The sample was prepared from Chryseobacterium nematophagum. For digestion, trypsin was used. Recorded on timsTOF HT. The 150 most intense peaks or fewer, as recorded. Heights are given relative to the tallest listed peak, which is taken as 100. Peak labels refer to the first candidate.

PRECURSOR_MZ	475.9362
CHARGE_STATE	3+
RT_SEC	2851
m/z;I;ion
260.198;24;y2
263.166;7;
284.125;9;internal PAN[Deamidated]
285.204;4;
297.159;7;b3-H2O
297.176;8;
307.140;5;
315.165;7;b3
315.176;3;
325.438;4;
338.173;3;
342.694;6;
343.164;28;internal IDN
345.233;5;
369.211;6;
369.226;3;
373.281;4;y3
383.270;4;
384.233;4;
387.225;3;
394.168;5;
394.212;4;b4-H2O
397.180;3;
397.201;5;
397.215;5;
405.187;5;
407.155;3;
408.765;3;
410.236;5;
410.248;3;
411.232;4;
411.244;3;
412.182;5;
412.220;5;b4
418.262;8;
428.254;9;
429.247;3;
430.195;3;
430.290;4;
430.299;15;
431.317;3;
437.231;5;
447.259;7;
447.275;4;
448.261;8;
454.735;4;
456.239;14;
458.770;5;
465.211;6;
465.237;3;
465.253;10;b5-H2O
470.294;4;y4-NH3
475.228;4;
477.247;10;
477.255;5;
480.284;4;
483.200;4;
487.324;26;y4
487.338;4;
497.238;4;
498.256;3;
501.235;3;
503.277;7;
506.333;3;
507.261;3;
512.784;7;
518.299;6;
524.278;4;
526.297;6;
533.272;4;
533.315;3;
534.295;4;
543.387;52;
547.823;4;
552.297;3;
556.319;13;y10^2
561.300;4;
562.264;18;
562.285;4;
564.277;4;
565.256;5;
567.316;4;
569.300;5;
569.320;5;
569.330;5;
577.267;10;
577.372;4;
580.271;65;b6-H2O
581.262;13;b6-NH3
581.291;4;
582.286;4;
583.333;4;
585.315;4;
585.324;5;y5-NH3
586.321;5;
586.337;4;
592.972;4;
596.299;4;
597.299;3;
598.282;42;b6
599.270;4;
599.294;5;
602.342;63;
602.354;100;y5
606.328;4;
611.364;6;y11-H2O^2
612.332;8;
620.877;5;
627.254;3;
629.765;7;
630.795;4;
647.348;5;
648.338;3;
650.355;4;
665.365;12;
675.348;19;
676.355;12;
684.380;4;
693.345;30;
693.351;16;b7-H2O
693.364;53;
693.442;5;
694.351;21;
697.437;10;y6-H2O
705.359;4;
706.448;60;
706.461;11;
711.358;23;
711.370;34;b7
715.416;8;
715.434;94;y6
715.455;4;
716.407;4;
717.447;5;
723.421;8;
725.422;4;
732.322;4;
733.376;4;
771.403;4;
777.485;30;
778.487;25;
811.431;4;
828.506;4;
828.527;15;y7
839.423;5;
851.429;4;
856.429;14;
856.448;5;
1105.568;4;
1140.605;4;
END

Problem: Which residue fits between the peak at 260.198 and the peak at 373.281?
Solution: A residue mass of 113.084, that of leucine or isoleucine (L/I), matches the observed gap of 113.083.

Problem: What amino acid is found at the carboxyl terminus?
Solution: It is lysine (K).

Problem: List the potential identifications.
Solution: EGKPAN[Deamidated]IIDNILK, probability 98%

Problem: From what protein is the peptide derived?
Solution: Elongation factor Ts (tsf, A0A3M7L7Q4), residues 215 to 227.

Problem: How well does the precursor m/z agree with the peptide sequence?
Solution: theoretical_mz=475.9364; error=-0.5 ppm.

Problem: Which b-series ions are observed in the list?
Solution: b3, b4, b6 and b7.

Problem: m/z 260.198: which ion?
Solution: mz=260.198; ion=y2; description=the last 2 residues (LK), charge 1+